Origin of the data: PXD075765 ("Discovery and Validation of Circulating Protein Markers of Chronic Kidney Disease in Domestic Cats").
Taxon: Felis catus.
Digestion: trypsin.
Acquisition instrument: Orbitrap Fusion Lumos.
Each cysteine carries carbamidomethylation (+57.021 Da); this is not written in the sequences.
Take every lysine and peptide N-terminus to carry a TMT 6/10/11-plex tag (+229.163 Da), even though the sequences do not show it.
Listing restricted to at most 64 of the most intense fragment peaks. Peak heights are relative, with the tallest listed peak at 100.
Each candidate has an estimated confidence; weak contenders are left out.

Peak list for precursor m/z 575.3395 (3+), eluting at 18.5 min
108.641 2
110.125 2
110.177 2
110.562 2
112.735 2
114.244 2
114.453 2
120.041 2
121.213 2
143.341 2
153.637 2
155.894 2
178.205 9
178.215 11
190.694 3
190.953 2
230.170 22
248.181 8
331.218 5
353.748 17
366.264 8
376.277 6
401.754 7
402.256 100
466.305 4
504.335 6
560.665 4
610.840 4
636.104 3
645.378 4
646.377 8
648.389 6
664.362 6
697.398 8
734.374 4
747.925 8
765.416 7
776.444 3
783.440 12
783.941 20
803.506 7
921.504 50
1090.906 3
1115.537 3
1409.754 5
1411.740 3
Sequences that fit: {"TKN(deam)GVTCQK": 0.99}
Modified residues: deamidation on N3 | Chemical formula: C65[13C]12H133N16[15N]3O22S | Calculated mass: 1722.9907 Da | Mass error: +3.5 ppm | Bonds covered: 6 of 8 | Organism: Felis catus | Order taken from the database: K2-N3, G4-V5
Peaks accounted for: {"230.170": "intact tag", "331.218": "b1", "376.277": "y1", "402.256": "b3²⁺", "504.335": "y2", "610.840": "b7²⁺", "664.362": "y3", "697.398": "y8²⁺", "765.416": "y4", "803.506": "b3", "921.504": "y6"}